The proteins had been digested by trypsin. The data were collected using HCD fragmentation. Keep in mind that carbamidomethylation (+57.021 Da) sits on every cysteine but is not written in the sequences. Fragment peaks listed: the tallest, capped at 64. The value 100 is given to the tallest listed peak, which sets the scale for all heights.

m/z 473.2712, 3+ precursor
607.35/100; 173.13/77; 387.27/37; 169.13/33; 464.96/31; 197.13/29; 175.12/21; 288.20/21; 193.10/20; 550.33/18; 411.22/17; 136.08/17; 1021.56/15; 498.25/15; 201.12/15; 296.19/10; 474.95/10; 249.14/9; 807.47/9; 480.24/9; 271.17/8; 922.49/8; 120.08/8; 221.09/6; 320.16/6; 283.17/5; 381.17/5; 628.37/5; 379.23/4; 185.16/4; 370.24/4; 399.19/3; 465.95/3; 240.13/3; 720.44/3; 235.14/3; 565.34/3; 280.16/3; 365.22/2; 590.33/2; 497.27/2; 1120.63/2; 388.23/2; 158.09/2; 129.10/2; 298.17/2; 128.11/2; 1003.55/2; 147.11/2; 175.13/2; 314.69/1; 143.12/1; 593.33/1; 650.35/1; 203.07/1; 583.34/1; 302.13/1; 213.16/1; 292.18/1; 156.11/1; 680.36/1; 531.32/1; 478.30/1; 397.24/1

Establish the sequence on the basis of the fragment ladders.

Precursor record: m/z 473.2712 | charge 3+ | neutral mass 1416.792 Da.

y ions: C-terminus first, starting mass water plus a proton (19.018):
y1 175.12: +156.10 = R
y2 288.20: +113.08 = L/I
y3 387.27: +99.07 = V
y4 550.33: +163.06 = Y
y5 607.35: +57.02 = G
y6 720.44: +113.09 = L/I
y7 807.47: +87.03 = S
y8 922.49: +115.02 = perhaps D
y9 1021.56: +99.07 = V
y10 1120.63: +99.07 = V
Spacing between the final y ion and MH+: 297.17 = a stretch that the mass alone does not identify

Stepping through the b ions from the N-terminus, beginning from a proton (1.007):
b2 201.12: +200.11 = tentatively L/I + S, or T + V, order unknown
b3 298.17: +97.05 = P
b4 397.24: +99.07 = V

The steps fix [gap 200.11]PVV[gap 115.02]SLGYVLR, where a mass stands for residues that they leave open. L stands for leucine or isoleucine, which have the same mass.

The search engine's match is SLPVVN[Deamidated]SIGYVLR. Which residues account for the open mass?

Gap 200.11 -> SL (200.116)
Gap 115.02 -> N[Deamidated] (115.027)
Calculated mass 1416.798 Da; observed 1416.792 Da.

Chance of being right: 0.99
Ions assigned: 175.12 (y1+) | 288.20 (y2+) | 387.27 (y3+) | 550.33 (y4+) | 607.35 (y5+) | 720.44 (y6+) | 807.47 (y7+) | 922.49 (y8+) | 1021.56 (y9+) | 1120.63 (y10+) | 201.12 (b2+) | 298.17 (b3+) | 397.24 (b4+) | 158.09 (y1-NH3+) | 271.17 (y2-NH3+) | 370.24 (y3-NH3+) | 590.33 (y5-NH3+) | 1003.55 (y9-H2O+) | 280.16 (b3-H2O+) | 379.23 (b4-H2O+) | 478.30 (b5-H2O+) | 593.33 (b6-H2O+) | 680.36 (b7-H2O+) | 173.13 (a2+) | 169.13 (int(PV-CO)) | 185.16 (int(VL-CO)) | 193.10 (int(GY-CO)) | 197.13 (int(PV)) | 203.07 (int(N[Deamidated]S)) | 213.16 (int(VL)) | 221.09 (int(GY)) | 296.19 (int(PVV)) | 302.13 (int(VN[Deamidated]S)) | 320.16 (int(GYV)) | 411.22 (int(PVVN[Deamidated])) | 498.25 (int(PVVN[Deamidated]S)) | 136.08 (imm. Y)